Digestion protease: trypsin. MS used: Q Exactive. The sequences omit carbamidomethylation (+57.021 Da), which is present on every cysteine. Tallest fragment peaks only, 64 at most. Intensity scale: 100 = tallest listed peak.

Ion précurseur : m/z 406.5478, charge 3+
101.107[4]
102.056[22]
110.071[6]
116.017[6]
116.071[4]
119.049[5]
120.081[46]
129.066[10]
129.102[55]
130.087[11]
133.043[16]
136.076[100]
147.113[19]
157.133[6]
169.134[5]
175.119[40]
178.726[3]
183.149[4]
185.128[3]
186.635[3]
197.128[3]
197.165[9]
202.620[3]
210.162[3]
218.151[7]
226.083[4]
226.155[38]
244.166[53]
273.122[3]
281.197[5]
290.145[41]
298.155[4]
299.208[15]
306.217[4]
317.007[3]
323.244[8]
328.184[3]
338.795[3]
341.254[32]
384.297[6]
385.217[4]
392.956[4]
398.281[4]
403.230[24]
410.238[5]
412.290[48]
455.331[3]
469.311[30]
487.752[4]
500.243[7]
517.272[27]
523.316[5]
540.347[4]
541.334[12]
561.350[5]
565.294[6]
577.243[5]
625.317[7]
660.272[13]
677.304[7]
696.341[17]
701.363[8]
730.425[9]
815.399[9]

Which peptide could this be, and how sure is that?
1. KGLIECNIDR [near certain]

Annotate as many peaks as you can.
- 175.119: y1 +R
- 290.145: y2 +D
- 403.230: y3 +I
- 517.272: y4 +N
- 677.304: y5 +C
- 299.208: b3 +KGL
- 412.290: b4 +I
- 541.334: b5 +E
- 701.363: b6 +C
- 815.399: b7 +N
- 273.122: y2-NH3
- 385.217: y3-H2O
- 500.243: y4-NH3
- 660.272: y5-NH3
- 281.197: b3-H2O
- 101.107: a1
- 384.297: a4
- 102.056: imm. E
- 133.043: imm. C(cam)